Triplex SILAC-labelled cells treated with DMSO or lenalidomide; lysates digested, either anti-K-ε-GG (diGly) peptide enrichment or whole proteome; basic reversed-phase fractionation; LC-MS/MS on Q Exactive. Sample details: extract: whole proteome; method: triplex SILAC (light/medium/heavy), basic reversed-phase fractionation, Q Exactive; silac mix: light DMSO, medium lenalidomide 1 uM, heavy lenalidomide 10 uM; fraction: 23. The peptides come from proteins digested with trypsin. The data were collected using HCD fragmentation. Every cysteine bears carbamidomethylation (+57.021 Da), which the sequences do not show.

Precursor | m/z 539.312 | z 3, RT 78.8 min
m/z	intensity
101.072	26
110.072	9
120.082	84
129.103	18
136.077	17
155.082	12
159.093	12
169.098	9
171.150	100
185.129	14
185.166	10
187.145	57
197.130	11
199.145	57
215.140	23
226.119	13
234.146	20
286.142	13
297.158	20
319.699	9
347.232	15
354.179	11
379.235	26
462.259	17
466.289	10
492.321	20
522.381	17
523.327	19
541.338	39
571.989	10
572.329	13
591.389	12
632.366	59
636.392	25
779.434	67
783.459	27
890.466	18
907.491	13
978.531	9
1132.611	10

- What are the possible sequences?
  VVLTAGPAQFGLDLSK [0.99]

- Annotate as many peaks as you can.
  171.150,a2+
120.082,imm F
779.434,y7+
632.366,y6+
187.145,internal LT-CO
199.145,b2+
541.338,b6+
101.072,imm Q
215.140,internal LT
234.146,y2+
297.158,internal PAQ
523.327,b6-H2O+
890.466,y8-NH3+
129.103,y1-H2O+
462.259,y4+
347.232,y3+
226.119,internal AGP
286.142,internal GLD
907.491,y8+
155.082,internal GP
197.130,internal LT-H2O
354.179,internal GPAQ
1132.611,y11+
169.098,internal PA
978.531,y9+

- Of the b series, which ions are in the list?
  b2 and b6.